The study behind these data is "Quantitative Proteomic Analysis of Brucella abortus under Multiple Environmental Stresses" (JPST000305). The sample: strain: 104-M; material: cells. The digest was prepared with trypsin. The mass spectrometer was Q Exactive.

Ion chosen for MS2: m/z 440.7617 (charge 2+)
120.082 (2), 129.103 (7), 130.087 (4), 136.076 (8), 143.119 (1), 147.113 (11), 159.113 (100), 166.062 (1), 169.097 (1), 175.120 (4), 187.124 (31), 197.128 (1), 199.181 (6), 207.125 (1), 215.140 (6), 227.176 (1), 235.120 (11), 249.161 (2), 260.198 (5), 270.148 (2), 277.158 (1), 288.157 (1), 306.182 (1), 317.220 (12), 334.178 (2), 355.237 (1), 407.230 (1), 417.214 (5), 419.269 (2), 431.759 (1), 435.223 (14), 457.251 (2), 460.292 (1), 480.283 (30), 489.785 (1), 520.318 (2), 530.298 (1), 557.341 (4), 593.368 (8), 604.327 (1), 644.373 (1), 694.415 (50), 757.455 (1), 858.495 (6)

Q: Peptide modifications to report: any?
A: No, none.

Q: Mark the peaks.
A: y1 +K 147.113 | y2 +I 260.198 | y3 +G 317.220 | y4 +Y 480.283 | y5 +I 593.368 | y6 +T 694.415 | b3 +SVT 288.157 | y1-H2O 129.103 | y1-NH3 130.087 | b2-H2O 169.097 | b3-H2O 270.148 | a2 159.113 | precursor-H2O(2+) 431.759 | int. TI-H2O 197.128 | int. TI 215.140 | int. IY-CO 249.161 | int. IY 277.158 | int. IYG 334.178 | int. TIYG 435.223 | imm. Y 136.076

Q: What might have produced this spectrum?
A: SVTIYGIK (confident)
Probable co-eluting peptide: LLPHTLSPATIR/3 at m/z 440.27, with y1 175.120 | b2 227.176 | y4 460.292 | y5 557.341 | y6 644.373 | y7 757.455